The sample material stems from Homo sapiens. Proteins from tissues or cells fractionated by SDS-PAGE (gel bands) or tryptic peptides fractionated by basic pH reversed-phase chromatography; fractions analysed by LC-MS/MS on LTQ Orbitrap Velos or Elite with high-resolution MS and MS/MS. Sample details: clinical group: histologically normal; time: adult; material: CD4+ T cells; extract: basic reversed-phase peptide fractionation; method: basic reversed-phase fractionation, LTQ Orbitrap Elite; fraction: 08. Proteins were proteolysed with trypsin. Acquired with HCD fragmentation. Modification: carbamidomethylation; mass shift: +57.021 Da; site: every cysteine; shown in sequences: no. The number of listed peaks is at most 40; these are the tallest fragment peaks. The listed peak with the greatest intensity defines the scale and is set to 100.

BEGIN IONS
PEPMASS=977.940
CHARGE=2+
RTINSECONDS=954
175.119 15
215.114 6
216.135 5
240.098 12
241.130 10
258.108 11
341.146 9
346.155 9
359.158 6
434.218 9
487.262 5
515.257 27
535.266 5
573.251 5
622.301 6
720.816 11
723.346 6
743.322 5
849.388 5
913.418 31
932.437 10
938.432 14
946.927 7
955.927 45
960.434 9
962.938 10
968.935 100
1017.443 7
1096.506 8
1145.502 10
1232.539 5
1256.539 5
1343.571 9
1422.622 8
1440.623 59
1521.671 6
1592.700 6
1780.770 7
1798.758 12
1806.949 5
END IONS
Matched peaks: 175.119 y1 | 215.114 y2-NH3 | 240.098 b2-H2O | 258.108 b2 | 341.146 b3-H2O | 346.155 y3-NH3 | 359.158 b3 | 434.218 y4 | 487.262 a4 | 515.257 b4 | 535.266 y5 | 573.251 b11^2+ | 622.301 y6 | 720.816 y15^2+ | 723.346 y7 | 849.388 y17^2+ | 913.418 y18^2+ | 938.432 y10 | 968.935 precursor-H2O^2+ | 1017.443 b9 | 1096.506 y12 | 1145.502 b11 | 1232.539 b12 | 1256.539 y13 | 1343.571 y14 | 1422.622 y15-H2O | 1440.623 y15 | 1521.671 b15 | 1592.700 b16 | 1780.770 b18
Proposed sequence: EQTRPSCSAGASTSTAMGR
Confidence: very high
Modified residues: only the fixed ones
Theoretical neutral mass: 1953.8633 Da
Bonds covered: 15 of 18
From protein: Pyrin and HIN domain-containing protein 1 (PYHIN1, Q6K0P9)
Protein positions: 157-175
Order not fixed by the main ion series: S8-A9, G10-A11, M17-G18